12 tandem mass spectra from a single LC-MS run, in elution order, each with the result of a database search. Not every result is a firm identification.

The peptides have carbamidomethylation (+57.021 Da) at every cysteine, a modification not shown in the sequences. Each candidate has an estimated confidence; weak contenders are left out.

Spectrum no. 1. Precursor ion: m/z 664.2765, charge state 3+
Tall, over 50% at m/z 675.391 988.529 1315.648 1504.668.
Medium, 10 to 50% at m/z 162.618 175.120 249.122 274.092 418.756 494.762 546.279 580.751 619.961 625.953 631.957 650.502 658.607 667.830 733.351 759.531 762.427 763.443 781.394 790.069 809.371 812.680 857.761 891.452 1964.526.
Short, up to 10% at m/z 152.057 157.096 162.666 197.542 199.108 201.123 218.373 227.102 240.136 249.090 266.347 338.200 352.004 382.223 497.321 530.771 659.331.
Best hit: TM(ox)SNEQES(ph)PESPFQKR, probability 60%; or TM(ox)S(ph)NEQESPESPFQKR, probability 30%
These differ only in where the modification sits.
Matched peaks, taking the likeliest candidate: 175.120 -> y1; 249.090 -> b2; 338.200 -> y5 2+; 494.762 -> y8 2+; 658.607 -> precursor-NH3 3+; 675.391 -> y5; 762.427 -> y6; 891.452 -> y7; 988.529 -> y8

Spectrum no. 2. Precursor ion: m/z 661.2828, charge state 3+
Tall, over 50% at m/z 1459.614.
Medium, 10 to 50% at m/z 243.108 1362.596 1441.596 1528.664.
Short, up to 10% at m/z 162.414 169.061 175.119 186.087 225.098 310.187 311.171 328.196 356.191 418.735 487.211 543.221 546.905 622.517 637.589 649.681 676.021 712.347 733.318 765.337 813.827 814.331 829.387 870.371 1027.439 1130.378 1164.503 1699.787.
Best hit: ANGLPS(ph)PTHSAHCSFYR, probability 90%
Formula: C82H121N26O28PS
Calculated mass: 1980.8302 Da
Matched peaks: 169.061 -> b2-NH3; 175.119 -> y1; 186.087 -> b2; 225.098 -> b3-H2O; 243.108 -> b3; 328.196 -> a4; 356.191 -> b4; 813.827 -> y13 2+; 870.371 -> y14 2+; 1027.439 -> y8; 1164.503 -> y9; 1362.596 -> y11; 1528.664 -> y13-H3PO4

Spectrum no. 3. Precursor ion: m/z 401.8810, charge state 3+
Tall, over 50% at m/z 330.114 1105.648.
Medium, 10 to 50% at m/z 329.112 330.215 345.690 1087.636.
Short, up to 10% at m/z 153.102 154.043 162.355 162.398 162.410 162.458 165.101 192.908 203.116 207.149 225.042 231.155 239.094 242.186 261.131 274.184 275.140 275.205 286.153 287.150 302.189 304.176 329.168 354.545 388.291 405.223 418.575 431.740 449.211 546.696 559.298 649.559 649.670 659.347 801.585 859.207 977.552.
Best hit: FRTPS(ph)FLKK, probability 90%
Formula: C54H87N14O15P
Calculated mass: 1202.6213 Da
Matched peaks: 203.116 -> b3 2+; 275.205 -> y2; 286.153 -> b5-H3PO4 2+; 287.150 -> b2-NH3; 304.176 -> b2; 388.291 -> y3; 405.223 -> b3

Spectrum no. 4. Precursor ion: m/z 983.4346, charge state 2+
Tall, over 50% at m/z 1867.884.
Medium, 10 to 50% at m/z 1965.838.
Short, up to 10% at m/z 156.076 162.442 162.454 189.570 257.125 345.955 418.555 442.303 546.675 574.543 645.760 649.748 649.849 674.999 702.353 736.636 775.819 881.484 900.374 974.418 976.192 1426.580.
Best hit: S(ph)DSREDEVSPPMNPVVK, probability 35%; or SDSREDEVS(ph)PPMNPVVK, probability 20%
These differ only in where the modification sits.
Matched peaks, taking the likeliest candidate: 442.303 -> y4; 881.484 -> y8; 900.374 -> b8-H3PO4; 974.418 -> precursor-H2O 2+; 1426.580 -> b13-H3PO4

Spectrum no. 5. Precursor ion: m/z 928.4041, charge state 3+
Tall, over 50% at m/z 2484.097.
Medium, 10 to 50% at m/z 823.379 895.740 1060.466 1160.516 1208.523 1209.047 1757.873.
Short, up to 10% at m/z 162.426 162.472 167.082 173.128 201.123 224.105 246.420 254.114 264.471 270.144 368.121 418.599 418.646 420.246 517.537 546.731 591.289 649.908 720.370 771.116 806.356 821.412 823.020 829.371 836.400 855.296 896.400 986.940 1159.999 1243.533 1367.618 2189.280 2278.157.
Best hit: SIS(ph)PSLEEQNHNADSSWTHYSSVK, probability 85%
Formula: C115H172N33O46P
Calculated mass: 2782.1872 Da
Matched peaks: 173.128 -> a2; 201.123 -> b2; 270.144 -> b3-H3PO4; 368.121 -> b3; 420.246 -> y4; 591.289 -> y10 2+; 720.370 -> y6; 821.412 -> y7; 895.740 -> precursor-H3PO4 3+; 986.940 -> y17-NH3 2+; 1159.999 -> y20 2+; 1208.523 -> y21 2+; 1367.618 -> y12

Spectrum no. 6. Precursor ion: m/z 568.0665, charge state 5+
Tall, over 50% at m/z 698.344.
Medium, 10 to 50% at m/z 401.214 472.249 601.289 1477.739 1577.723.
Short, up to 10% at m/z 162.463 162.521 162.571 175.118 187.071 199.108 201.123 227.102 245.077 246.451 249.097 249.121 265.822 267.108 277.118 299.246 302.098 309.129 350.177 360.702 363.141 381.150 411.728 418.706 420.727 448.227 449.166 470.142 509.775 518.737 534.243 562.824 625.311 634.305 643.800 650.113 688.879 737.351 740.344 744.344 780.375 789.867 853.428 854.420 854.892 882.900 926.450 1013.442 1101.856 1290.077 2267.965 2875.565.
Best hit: EHNIKKDDGTFYEFGEDIPEAPER, probability 90%
Formula: C125H182N32O44
Calculated mass: 2835.2988 Da
Matched peaks: 175.118 -> y1; 187.071 -> int. GE; 199.108 -> int. PE-CO; 227.102 -> int. PE; 245.077 -> int. ED; 249.097 -> b2-H2O; 249.121 -> int. TF; 267.108 -> b2; 277.118 -> int. EF; 302.098 -> int. GED; 363.141 -> b3-H2O; 381.150 -> b3; 401.214 -> y3; 449.166 -> int. FGED; 472.249 -> y4; 601.289 -> y5; 634.305 -> b11-H2O 2+; 698.344 -> y6; 882.900 -> b15-NH3 2+; 926.450 -> y8; 1013.442 -> b17 2+; 1577.723 -> b13

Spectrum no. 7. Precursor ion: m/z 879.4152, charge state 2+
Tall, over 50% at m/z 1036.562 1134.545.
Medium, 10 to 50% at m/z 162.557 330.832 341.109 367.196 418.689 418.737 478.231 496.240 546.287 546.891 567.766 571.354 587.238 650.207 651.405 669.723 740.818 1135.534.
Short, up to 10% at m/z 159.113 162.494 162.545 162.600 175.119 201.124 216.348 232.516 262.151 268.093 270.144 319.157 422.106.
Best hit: (pyro)-QPSVTQPNQGS(ph)PVLSR, probability 90%
Formula: C71H117N22O28P
Calculated mass: 1756.8145 Da
Matched peaks: 175.119 -> y1; 201.124 -> int. VT; 262.151 -> y2; 478.231 -> b5-H2O; 496.240 -> b5; 567.766 -> y10 2+; 571.354 -> y5; 1036.562 -> y10-H3PO4; 1134.545 -> y10

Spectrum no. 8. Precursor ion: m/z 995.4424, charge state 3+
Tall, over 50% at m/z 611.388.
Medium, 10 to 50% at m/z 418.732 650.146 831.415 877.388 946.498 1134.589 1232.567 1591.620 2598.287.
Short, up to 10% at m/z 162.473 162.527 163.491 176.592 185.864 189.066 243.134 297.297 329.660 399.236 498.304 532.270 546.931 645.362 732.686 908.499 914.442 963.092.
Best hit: RLEVLPMS(ph)PEPSSEDDQYGEIQEQK, probability 90%
Formula: C123H195N32O50PS
Calculated mass: 2983.3158 Da
Matched peaks: 243.134 -> int. LE; 399.236 -> b3; 498.304 -> b4; 532.270 -> y4; 611.388 -> b5; 645.362 -> y5; 831.415 -> y7; 908.499 -> b8-H3PO4; 1134.589 -> b10-H3PO4; 1232.567 -> b10

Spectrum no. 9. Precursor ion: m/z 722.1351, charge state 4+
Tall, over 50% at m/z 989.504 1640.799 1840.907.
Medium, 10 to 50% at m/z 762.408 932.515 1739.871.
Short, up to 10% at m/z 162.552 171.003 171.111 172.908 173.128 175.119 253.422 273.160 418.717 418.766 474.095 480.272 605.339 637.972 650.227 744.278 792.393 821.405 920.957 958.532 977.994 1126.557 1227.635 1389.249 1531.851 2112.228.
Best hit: GLPIDHSLVITVGNELTHPGTEAPYVR, probability 90%
Formula: C129H205N35O40
Calculated mass: 2884.5083 Da
Matched peaks: 171.111 -> b2; 175.119 -> y1; 605.339 -> y5; 792.393 -> y14 2+; 920.957 -> y17 2+; 932.515 -> b9; 989.504 -> y9; 1126.557 -> y10; 1640.799 -> y15; 1739.871 -> y16; 1840.907 -> y17

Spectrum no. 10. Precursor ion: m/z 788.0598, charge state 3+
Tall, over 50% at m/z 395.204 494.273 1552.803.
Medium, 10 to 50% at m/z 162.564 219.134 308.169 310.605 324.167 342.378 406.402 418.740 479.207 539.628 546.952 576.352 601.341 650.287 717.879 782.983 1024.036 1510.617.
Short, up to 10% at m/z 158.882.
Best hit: SVHAVPFVRPGVGMNVS(ph)LTDLS, probability 45%; or SVHAVPFVRPGVGMNVSLT(ph)DLS, probability 15%
These differ only in where the modification sits.
Matched peaks, taking the likeliest candidate: 219.134 -> y2; 308.169 -> int. VHA; 324.167 -> b3; 395.204 -> b4; 494.273 -> b5

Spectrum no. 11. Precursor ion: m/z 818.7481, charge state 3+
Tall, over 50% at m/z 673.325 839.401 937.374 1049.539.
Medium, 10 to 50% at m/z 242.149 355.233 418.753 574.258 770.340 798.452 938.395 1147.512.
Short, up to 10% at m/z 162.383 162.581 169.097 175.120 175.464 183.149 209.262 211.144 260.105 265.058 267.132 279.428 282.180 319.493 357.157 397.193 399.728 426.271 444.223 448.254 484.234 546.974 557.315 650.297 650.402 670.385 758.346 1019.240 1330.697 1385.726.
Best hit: IQLIAMQPMPALPLPS(ph)PTANDR, probability 90%
Formula: C105H177N28O33PS2
Calculated mass: 2453.2212 Da
Matched peaks: 169.097 -> int. PA; 175.120 -> y1; 183.149 -> int. LP-CO; 211.144 -> int. LP; 242.149 -> b2; 260.105 -> int. MQ; 265.058 -> int. PS(ph); 282.180 -> int. PAL; 355.233 -> b3; 357.157 -> int. MQP; 397.193 -> int. PMPA; 426.271 -> int. QLIA; 444.223 -> int. IAMQ; 574.258 -> y10 2+; 673.325 -> y6; 798.452 -> b7; 839.401 -> y8-H3PO4; 937.374 -> y8; 1049.539 -> y10-H3PO4; 1147.512 -> y10; 1330.697 -> y13-H3PO4

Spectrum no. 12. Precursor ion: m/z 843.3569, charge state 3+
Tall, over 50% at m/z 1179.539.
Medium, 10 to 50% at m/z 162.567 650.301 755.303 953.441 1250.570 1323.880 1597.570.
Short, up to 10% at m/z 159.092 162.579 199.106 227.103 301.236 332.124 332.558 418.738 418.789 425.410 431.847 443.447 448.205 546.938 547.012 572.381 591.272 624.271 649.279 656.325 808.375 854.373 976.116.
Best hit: DSFIGT(ph)PYWMAPEVVMCETSK, probability 50%; or DS(ph)FIGTPYWMAPEVVMCETSK, probability 20%; or DSFIGTPY(ph)WMAPEVVMCETSK, probability 15%
These differ only in where the modification sits.
Matched peaks, taking the likeliest candidate: 159.092 -> y3-H2O 2+; 199.106 -> int. PE-CO; 227.103 -> int. PE; 332.124 -> b3-H2O; 624.271 -> y5; 649.279 -> int. PYWMA; 755.303 -> y6; 854.373 -> y7; 953.441 -> y8; 1179.539 -> y10; 1250.570 -> y11

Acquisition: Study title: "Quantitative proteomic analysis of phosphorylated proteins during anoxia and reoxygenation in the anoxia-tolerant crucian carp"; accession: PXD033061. Biological source: Carassius carassius. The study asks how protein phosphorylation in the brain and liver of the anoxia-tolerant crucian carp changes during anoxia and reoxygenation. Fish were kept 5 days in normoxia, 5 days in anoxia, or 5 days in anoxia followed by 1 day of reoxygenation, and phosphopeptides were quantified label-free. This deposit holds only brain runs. Recorded for this sample: material: brain; extract: phosphopeptides (TiO2 enrichment). Proteins were cut into peptides with trypsin. The peptides were measured on Q Exactive.